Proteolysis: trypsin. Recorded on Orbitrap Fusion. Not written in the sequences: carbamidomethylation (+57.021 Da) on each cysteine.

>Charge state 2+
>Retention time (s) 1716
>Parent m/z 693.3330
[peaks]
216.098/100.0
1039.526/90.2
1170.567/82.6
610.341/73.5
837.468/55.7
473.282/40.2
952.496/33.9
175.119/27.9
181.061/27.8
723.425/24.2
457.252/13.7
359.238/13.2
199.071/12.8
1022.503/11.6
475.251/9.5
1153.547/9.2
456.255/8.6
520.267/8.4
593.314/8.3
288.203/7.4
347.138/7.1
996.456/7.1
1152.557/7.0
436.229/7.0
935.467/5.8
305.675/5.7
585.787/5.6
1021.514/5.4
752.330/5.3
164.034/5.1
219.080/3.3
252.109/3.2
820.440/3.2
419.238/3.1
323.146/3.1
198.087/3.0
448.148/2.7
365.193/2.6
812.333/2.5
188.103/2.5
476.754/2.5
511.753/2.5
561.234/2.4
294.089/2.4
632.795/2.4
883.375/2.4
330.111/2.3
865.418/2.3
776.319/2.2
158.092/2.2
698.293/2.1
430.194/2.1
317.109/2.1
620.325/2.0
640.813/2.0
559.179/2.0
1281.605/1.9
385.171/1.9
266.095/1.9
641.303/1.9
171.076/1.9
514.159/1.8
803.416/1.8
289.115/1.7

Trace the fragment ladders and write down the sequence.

The precursor is at m/z 693.3330, its charge is 2+, and its neutral mass is 1384.651 Da.

y ions: C-terminus first, starting mass water plus a proton (19.018):
y1 175.119: +156.101 = R
y2 288.203: +113.084 = L/I
y3 359.238: +71.035 = A
y4 473.282: +114.044 = N
y5 610.341: +137.059 = H
y6 723.425: +113.084 = L/I
y7 837.468: +114.043 = N
y8 952.496: +115.028 = D
y9 1039.526: +87.030 = S
y10 1170.567: +131.041 = M
Taking the last y ion from MH+ leaves 215.09 = possibly N + T, or Q + S

Reading from the N-terminal end, the b series starts at a proton (1.007):
b2 216.098: +215.091 = possibly N + T, or Q + S
b3 347.138: +131.040 = M
b 776.319: +429.181 = an open gap

The steps fix <gap 215.091>MSDNLHNALR, where a mass stands for residues that they leave open. Leu and Ile weigh the same, so both are written L.

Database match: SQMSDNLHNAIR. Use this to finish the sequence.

- SQ: calculated 215.091, observed 215.091
Its calculated mass is 1384.652 Da, and the precursor gives 1384.651.

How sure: 99%
Peak identities:
175.119: y1
288.203: y2
359.238: y3
473.282: y4
610.341: y5
723.425: y6
837.468: y7
419.238: y7^2
952.496: y8
476.754: y8^2
1039.526: y9
520.267: y9^2
1170.567: y10
585.787: y10^2
216.098: b2
347.138: b3
776.319: b7
158.092: y1-17
456.255: y4-17
593.314: y5-17
820.440: y7-17
935.467: y8-17
1021.514: y9-18
1022.503: y9-17
511.753: y9-17^2
1152.557: y10-18
1153.547: y10-17
1281.605: y11-17
640.813: y11-18^2
641.303: y11-17^2
198.087: b2-18
199.071: b2-17
330.111: b3-17
188.103: a2
219.080: int. MS
252.109: int. HN
317.109: int. SDN
323.146: int. HNA
365.193: int. NLH
430.194: int. SDNL
436.229: int. LHNA
448.148: int. MSDN